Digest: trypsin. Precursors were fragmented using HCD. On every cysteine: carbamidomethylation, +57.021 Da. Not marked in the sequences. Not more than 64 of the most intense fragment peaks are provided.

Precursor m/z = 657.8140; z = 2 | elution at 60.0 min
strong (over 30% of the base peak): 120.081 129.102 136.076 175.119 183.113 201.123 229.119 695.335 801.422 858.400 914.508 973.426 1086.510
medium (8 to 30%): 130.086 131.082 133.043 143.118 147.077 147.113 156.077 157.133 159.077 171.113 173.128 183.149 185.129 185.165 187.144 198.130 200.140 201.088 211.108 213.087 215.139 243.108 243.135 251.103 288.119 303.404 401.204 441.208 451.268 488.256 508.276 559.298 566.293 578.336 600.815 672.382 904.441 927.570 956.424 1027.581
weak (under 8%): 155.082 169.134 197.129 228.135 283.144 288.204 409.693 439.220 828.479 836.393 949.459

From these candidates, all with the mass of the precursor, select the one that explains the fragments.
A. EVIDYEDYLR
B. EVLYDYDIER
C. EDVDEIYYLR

A - EVIDYEDYLR. b and y ions matched to peaks: 9 for A, 5 for B and 3 for C.

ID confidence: firm
Peak assignments: y1 = 175.119 | y2 = 288.204 | y3 = 451.268 | y4 = 566.293 | y5 = 695.335 | y6 = 858.400 | y7 = 973.426 | y8 = 1086.510 | b2 = 229.119 | b2-H2O = 211.108 | b4-H2O = 439.220 | a2 = 201.123 | Imm-Y = 136.076